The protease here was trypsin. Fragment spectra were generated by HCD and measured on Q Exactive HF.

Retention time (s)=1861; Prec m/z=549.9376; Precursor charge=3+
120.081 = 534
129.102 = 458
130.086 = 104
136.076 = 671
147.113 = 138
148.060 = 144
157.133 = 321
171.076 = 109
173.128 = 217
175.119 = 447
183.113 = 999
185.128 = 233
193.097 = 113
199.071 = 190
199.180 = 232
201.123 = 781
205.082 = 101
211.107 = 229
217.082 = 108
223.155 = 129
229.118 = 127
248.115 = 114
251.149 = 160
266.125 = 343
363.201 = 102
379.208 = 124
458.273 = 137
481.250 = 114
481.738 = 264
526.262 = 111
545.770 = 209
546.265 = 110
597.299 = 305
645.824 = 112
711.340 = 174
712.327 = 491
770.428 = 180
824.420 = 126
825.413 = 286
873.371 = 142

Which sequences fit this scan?
EVESIGAHLN(deam)AYSTR, 98%

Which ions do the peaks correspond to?
136.08 -> immonium Y, 175.12 -> y(1), 199.07 -> internal ES-H2O, 201.12 -> a(2), 211.11 -> b(2)-H2O, 217.08 -> internal ES, 223.16 -> internal HL-CO, 229.12 -> b(2), 251.15 -> internal HL, 266.13 -> internal GAH, 363.20 -> y(3), 379.21 -> internal IGAH, 481.74 -> y(8)++, 526.26 -> y(4), 545.77 -> y(10)++, 597.30 -> y(5), 645.82 -> y(12)++, 712.33 -> y(6), 825.41 -> y(7)

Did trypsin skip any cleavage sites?
Zero missed sites.

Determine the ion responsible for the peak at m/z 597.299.
The ion y(5) accounts for m/z 597.299: the last 5 residues (AYSTR), charge 1+.

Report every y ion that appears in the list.
y1, y3, y4, y5, y6, y7, y8, y10 and y12.

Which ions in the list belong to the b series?
b2.